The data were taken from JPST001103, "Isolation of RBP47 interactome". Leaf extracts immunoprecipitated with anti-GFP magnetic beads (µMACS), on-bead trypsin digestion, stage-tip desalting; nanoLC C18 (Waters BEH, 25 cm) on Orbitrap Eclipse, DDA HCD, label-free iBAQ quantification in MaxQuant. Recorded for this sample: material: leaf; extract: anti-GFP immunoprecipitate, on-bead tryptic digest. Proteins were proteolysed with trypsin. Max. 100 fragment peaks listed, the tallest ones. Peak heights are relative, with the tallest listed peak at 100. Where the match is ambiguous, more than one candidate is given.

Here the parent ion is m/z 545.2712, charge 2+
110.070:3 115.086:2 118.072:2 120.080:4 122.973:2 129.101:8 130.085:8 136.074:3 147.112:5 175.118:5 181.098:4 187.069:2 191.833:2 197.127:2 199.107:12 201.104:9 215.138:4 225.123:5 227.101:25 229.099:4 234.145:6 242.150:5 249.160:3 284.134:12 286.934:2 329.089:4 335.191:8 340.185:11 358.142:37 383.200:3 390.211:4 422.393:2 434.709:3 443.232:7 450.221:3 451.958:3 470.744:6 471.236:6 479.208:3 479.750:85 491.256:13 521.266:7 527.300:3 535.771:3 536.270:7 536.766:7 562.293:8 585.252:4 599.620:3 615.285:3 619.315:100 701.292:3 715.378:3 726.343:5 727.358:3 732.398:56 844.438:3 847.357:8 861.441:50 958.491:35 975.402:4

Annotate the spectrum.
175.118 is y1, 199.107 is internal PE-28, 201.104 is a2, 227.101 is internal PE, 229.099 is b2, 242.150 is internal IGA, 340.185 is internal PEI, 358.142 is b3, 390.211 is y3, 470.744 is y9-18^2, 479.750 is y9^2, 491.256 is y4, 536.270 is parent-18^2, 562.293 is y5, 619.315 is y6, 715.378 is y7-17, 732.398 is y7, 861.441 is y8, 958.491 is y9

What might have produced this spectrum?
MPEIGATSQR, probability 99%

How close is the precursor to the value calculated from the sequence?
The theoretical value, m/z 545.2715, yields a relative error of -0.5 ppm.

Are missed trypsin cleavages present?
It has none.

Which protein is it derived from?
Nascent polypeptide-associated complex subunit alpha-like protein 2 (At3g49470, Q94JX9), residues 145 to 154 (other genes whose proteins hold it: 2).